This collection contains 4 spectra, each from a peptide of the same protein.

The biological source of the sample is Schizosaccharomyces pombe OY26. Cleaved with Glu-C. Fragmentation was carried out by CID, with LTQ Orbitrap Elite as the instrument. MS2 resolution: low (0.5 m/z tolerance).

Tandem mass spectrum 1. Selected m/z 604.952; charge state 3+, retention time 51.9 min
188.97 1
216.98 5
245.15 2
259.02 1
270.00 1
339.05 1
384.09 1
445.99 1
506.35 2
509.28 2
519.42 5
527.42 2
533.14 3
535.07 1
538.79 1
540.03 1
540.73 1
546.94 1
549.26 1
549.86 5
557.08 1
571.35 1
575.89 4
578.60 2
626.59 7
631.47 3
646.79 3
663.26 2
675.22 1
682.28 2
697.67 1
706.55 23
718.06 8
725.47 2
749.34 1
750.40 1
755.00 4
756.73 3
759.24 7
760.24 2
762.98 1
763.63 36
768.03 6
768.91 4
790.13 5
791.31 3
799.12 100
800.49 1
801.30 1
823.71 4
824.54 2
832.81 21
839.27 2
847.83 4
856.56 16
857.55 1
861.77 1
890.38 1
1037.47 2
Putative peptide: TDANC[+57.0215]TIFVKKNGSEE [very strong, 99%]
Ion assignments:
188.97 1 ?
216.98 5 b2
245.15 2 ?
259.02 1 ?
270.00 1 ?
339.05 1 ?
384.09 1 ?
445.99 1 ?
506.35 2 ?
509.28 2 ?
519.42 5 y9^2
527.42 2 ?
533.14 3 y14^3
535.07 1 ?
538.79 1 ?
540.03 1 ?
540.73 1 ?
546.94 1 ?
549.26 1 ?
549.86 5 ?
557.08 1 ?
571.35 1 ?
575.89 4 ?
578.60 2 ?
626.59 7 y11^2
631.47 3 ?
646.79 3 ?
663.26 2 ?
675.22 1 ?
682.28 2 ?
697.67 1 ?
706.55 23 y12^2
718.06 8 ?
725.47 2 ?
749.34 1 ?
750.40 1 ?
755.00 4 ?
756.73 3 ?
759.24 7 b7-NH3
760.24 2 b7-NH3 M+1
762.98 1 ?
763.63 36 y13^2
768.03 6 ?
768.91 4 ?
790.13 5 ?
791.31 3 ?
799.12 100 y14^2
800.49 1 ?
801.30 1 ?
823.71 4 ?
824.54 2 ?
832.81 21 ?
839.27 2 ?
847.83 4 ?
856.56 16 y15^2
857.55 1 ?
861.77 1 ?
890.38 1 ?
1037.47 2 ?

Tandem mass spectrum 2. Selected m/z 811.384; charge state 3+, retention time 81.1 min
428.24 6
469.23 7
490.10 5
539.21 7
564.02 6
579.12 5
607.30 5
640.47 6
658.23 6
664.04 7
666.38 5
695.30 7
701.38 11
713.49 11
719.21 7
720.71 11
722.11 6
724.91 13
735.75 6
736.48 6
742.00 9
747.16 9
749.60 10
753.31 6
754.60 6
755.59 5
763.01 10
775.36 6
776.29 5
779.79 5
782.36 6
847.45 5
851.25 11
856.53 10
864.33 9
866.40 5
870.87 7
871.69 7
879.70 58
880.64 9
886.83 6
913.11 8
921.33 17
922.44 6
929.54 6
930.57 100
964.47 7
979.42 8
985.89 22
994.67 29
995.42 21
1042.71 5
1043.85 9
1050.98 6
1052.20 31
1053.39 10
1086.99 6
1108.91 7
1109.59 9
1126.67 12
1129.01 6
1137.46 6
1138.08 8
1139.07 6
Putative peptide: ASGNDETGNGSQTSPFKTAIHALE [very strong, 99%]
Ion assignments:
428.24 6 ?
469.23 7 y4
490.10 5 ?
539.21 7 ?
564.02 6 ?
579.12 5 ?
607.30 5 ?
640.47 6 ?
658.23 6 ?
664.04 7 ?
666.38 5 ?
695.30 7 ?
701.38 11 b21^3
713.49 11 ?
719.21 7 ?
720.71 11 ?
722.11 6 y13^2
724.91 13 b22^3
735.75 6 ?
736.48 6 y7-H2O
742.00 9 ?
747.16 9 ?
749.60 10 ?
753.31 6 ?
754.60 6 ?
755.59 5 ?
763.01 10 ?
775.36 6 ?
776.29 5 ?
779.79 5 ?
782.36 6 ?
847.45 5 ?
851.25 11 y16^2
856.53 10 ?
864.33 9 ?
866.40 5 ?
870.87 7 ?
871.69 7 ?
879.70 58 y17^2
880.64 9 ?
886.83 6 ?
913.11 8 ?
921.33 17 ?
922.44 6 ?
929.54 6 ?
930.57 100 ?
964.47 7 ?
979.42 8 ?
985.89 22 ?
994.67 29 y19^2
995.42 21 ?
1042.71 5 ?
1043.85 9 ?
1050.98 6 b21^2
1052.20 31 y20^2
1053.39 10 ?
1086.99 6 ?
1108.91 7 ?
1109.59 9 ?
1126.67 12 y10
1129.01 6 ?
1137.46 6 ?
1138.08 8 ?
1139.07 6 ?

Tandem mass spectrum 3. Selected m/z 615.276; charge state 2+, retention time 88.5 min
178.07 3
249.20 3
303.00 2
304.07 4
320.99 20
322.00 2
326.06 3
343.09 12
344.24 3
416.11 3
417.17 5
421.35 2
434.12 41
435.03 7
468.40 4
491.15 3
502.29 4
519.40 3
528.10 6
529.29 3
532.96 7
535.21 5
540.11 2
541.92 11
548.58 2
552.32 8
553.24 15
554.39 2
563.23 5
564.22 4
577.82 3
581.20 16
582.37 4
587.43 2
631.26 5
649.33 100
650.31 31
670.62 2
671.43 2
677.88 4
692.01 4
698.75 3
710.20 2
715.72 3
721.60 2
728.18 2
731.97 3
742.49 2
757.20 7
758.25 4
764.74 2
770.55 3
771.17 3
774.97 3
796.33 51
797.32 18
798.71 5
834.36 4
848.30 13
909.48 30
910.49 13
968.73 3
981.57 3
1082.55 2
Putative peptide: C[+57.0215]C[+57.0215]LFPRFTE [very strong, 99%]
Ion assignments:
178.07 3 ?
249.20 3 y2
303.00 2 b2-H2O
304.07 4 ?
320.99 20 b2
322.00 2 ?
326.06 3 ?
343.09 12 ?
344.24 3 ?
416.11 3 b3-H2O
417.17 5 ?
421.35 2 ?
434.12 41 b3
435.03 7 b3 M+1
468.40 4 ?
491.15 3 ?
502.29 4 ?
519.40 3 ?
528.10 6 ?
529.29 3 ?
532.96 7 ?
535.21 5 ?
540.11 2 ?
541.92 11 b8^2
548.58 2 ?
552.32 8 y4
553.24 15 a4
554.39 2 ?
563.23 5 b4-H2O
564.22 4 ?
577.82 3 ?
581.20 16 b4
582.37 4 b4 M+1
587.43 2 ?
631.26 5 y5-H2O
649.33 100 y5
650.31 31 y5 M+1
670.62 2 ?
671.43 2 ?
677.88 4 ?
692.01 4 ?
698.75 3 ?
710.20 2 ?
715.72 3 ?
721.60 2 ?
728.18 2 ?
731.97 3 ?
742.49 2 ?
757.20 7 ?
758.25 4 ?
764.74 2 ?
770.55 3 ?
771.17 3 ?
774.97 3 ?
796.33 51 y6
797.32 18 y6 M+1
798.71 5 ?
834.36 4 b6
848.30 13 ?
909.48 30 y7
910.49 13 y7 M+1
968.73 3 ?
981.57 3 b7
1082.55 2 b8

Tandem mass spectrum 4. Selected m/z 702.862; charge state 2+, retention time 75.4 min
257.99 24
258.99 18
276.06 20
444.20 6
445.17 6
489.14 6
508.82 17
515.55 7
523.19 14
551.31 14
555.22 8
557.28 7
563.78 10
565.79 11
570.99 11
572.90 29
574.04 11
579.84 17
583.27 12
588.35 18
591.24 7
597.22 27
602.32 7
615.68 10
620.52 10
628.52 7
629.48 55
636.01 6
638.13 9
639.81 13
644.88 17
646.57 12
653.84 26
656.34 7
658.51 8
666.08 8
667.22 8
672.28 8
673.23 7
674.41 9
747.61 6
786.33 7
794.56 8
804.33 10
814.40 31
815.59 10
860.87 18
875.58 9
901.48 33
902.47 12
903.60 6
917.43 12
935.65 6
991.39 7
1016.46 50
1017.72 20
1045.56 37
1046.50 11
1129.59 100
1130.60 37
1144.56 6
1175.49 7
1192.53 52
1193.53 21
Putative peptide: IVGGSMRISDIQE [very strong, 99%]
Ion assignments:
257.99 24 y2-H2O
258.99 18 ?
276.06 20 y2
444.20 6 ?
445.17 6 ?
489.14 6 ?
508.82 17 b10^2
515.55 7 ?
523.19 14 ?
551.31 14 ?
555.22 8 ?
557.28 7 ?
563.78 10 ?
565.79 11 ?
570.99 11 ?
572.90 29 ?
574.04 11 ?
579.84 17 ?
583.27 12 ?
588.35 18 ?
591.24 7 y5
597.22 27 y11^2
602.32 7 ?
615.68 10 ?
620.52 10 ?
628.52 7 ?
629.48 55 b12^2
636.01 6 ?
638.13 9 ?
639.81 13 ?
644.88 17 ?
646.57 12 y12^2
653.84 26 ?
656.34 7 ?
658.51 8 ?
666.08 8 ?
667.22 8 ?
672.28 8 ?
673.23 7 ?
674.41 9 ?
747.61 6 ?
786.33 7 ?
794.56 8 ?
804.33 10 ?
814.40 31 b8
815.59 10 b8 M+1
860.87 18 ?
875.58 9 ?
901.48 33 b9
902.47 12 b9 M+1
903.60 6 ?
917.43 12 ?
935.65 6 ?
991.39 7 y8
1016.46 50 b10
1017.72 20 ?
1045.56 37 ?
1046.50 11 ?
1129.59 100 b11
1130.60 37 b11 M+1
1144.56 6 ?
1175.49 7 y11-NH3
1192.53 52 y11
1193.53 21 y11 M+1

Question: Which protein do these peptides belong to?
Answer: Probable asparagine--tRNA ligase, cytoplasmic (nrs1, O94567).

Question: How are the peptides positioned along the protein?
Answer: ASGNDETGNGSQTSPFKTAIHALE (24-47), TDANCTIFVKKNGSEE (48-63), IVGGSMRISDIQE (492-504), CCLFPRFTE (556-564).

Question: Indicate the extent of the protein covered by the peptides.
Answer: The covered part amounts to 62 of 568 residues (11%).